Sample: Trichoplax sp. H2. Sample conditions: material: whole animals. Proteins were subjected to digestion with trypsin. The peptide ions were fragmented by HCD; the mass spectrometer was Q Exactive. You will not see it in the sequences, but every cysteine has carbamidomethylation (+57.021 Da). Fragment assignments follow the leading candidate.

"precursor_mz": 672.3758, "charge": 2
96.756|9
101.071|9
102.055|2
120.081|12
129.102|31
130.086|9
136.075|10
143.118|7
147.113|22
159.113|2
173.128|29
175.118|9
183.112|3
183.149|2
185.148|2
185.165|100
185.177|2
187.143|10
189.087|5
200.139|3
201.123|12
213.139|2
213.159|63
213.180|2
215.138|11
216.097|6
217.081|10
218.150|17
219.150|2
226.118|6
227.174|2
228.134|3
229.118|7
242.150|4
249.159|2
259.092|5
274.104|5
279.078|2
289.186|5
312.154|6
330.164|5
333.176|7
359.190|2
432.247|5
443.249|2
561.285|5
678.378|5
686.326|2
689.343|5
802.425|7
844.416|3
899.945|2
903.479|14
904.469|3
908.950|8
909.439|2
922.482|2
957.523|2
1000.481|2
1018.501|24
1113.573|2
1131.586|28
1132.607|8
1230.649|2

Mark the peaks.
- 101.071: imm. Q
- 102.055: imm. E
- 129.102: y1-H2O
- 130.086: y1-NH3
- 147.113: y1
- 185.165: a2
- 187.143: internal-TL-CO
- 189.087: internal-DT-CO
- 200.139: y2-H2O
- 201.123: y2-NH3
- 213.159: b2
- 215.138: internal-TL
- 217.081: internal-DT
- 218.150: y2
- 229.118: internal-ID
- 242.150: internal-LQ
- 312.154: internal-IDT-H2O
- 330.164: internal-IDT
- 333.176: y3
- 432.247: y4
- 443.249: internal-IDTL
- 561.285: y5
- 689.343: y6
- 802.425: y7
- 903.479: y8
- 1000.481: y9-H2O
- 1018.501: y9
- 1113.573: y10-H2O
- 1131.586: y10
- 1230.649: y11

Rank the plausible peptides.
IVIDTLQEVDAK (99%)

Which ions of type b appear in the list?
b2.

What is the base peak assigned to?
m/z 185.165 is due to a2, that is, the first 2 residues (IV), charge 1+, minus CO.